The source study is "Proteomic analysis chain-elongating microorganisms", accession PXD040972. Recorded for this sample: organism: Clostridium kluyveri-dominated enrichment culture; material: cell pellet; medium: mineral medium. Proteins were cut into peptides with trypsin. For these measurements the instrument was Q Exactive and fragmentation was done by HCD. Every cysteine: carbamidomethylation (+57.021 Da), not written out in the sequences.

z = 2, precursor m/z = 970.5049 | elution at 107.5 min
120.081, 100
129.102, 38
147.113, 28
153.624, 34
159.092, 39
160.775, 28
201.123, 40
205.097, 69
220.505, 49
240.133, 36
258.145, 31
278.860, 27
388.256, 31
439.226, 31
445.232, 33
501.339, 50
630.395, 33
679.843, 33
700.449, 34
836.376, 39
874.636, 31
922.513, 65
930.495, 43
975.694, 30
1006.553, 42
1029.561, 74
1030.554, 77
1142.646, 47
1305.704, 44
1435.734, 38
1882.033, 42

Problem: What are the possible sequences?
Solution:
1. FGVTTEYLVNADELQIK (0.99)

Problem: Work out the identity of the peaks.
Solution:
mz,ion
120.081,immonium F
1029.561,y9
205.097,b2
501.339,y4
1142.646,y10
1305.704,y11
930.495,y8
129.102,y1-H2O
240.133,int GVT-H2O
388.256,y3
258.145,int GVT
147.113,y1

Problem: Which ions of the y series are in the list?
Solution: y1, y3, y4, y8, y9, y10 and y11.

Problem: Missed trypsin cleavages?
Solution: No.

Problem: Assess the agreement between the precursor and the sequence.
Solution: Calculated m/z 970.5042 implies an error of +0.7 ppm.

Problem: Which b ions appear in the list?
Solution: b2.